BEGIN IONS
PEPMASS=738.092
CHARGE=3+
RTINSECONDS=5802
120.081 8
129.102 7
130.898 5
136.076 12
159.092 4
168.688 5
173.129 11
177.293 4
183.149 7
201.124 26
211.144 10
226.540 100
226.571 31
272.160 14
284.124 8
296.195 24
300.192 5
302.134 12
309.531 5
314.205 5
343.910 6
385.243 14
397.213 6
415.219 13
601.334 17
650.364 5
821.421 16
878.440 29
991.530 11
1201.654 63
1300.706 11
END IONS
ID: ISLAIDSVLVPLLGPGGKYDGK
Estimated probability: 90%
Competing matches: nothing close
Formula: C102H170N24O30; Explained intensity: 62%; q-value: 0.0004; Observed mass: 2211.254 Da; Order not shown by the fragments: I1-S2, I5-L9, P11-L12, P15-K22
Labelled peaks:
1201.654  y12
878.440  y9
201.124  b2
296.195  b3-H2O
601.334  y12++
821.421  y8
272.160  internal-SLA
385.243  b4
415.219  internal-IDSV
136.076  imm Y
302.134  y3-NH3
991.530  y10
1300.706  y13
173.129  a2
211.144  internal-PL
129.102  y1-H2O
183.149  internal-PL-CO
314.205  b3
300.192  internal-SVL

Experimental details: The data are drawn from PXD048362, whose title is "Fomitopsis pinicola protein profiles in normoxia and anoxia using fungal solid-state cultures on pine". Material from Fomitopsis pinicola was analysed. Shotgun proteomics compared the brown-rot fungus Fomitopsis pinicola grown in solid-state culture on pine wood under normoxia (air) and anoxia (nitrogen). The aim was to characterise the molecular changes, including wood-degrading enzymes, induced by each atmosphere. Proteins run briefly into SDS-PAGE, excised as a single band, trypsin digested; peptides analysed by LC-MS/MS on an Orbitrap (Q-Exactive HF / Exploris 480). The proteins were cleaved with trypsin. Instrument used: Orbitrap Exploris 480.